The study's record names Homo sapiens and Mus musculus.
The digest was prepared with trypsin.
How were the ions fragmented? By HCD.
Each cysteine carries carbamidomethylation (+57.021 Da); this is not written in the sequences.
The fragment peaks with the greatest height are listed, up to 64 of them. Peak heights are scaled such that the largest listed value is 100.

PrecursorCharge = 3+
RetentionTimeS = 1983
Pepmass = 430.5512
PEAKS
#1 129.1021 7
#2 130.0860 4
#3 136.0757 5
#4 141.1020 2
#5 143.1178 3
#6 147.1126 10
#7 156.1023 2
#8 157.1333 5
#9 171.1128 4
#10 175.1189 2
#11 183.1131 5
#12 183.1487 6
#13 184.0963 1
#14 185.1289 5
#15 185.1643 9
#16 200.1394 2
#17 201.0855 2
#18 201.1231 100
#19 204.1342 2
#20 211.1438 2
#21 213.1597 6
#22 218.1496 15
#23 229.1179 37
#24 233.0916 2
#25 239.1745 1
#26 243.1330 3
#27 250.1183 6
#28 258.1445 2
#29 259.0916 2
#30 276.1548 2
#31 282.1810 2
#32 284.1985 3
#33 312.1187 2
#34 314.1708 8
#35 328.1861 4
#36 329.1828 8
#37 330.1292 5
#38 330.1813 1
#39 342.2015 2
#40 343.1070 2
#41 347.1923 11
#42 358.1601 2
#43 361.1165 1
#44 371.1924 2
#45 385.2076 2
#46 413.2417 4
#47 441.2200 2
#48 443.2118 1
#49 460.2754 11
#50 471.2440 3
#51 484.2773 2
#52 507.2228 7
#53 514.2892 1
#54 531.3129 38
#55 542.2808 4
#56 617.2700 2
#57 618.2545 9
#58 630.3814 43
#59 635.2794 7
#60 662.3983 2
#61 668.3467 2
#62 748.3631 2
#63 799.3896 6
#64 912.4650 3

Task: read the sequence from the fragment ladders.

The precursor at m/z 430.5512 with charge 3+ has a neutral mass of 1288.632 Da.

From a start of water plus a proton (19.018), the y ions read from the C-terminal end:
y1 147.1126: +128.0948 = K
y2 276.1548: +129.0422 = E
y3 347.1923: +71.0375 = A
y4 507.2228: +160.0305 = C(+57.02)
y5 635.2794: +128.0566 = Q
y6 748.3631: +113.0837 = L/I
From the end of the y ladder to the whole peptide (MH+): 541.28 = unidentified residues

Series: b; read from: N-terminus; start: a proton (1.007):
b2 213.1597: +212.1524 = maybe L/I + V; order not shown
b3 342.2015: +129.0418 = E
b4 471.2440: +129.0425 = E
b5 542.2808: +71.0368 = A

These steps get as far as {212.1524}EEALQCAEK, leaving the gaps open. Leu and Ile weigh the same, so both are written L.

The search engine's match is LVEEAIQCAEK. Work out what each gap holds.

LV weighs 212.152, for the gap of 212.1524.
The peptide's calculated mass is 1288.633 Da.

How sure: very high
Identified fragments:
129.1021  y1-H2O+
130.0860  y1-NH3+
147.1126  y1+
185.1643  a2+
213.1597  b2+
258.1445  y2-H2O+
276.1548  y2+
329.1828  y3-H2O+
342.2015  b3+
347.1923  y3+
471.2440  b4+
507.2228  y4+
514.2892  a5+
542.2808  b5+
617.2700  y5-H2O+
618.2545  y5-NH3+
635.2794  y5+
748.3631  y6+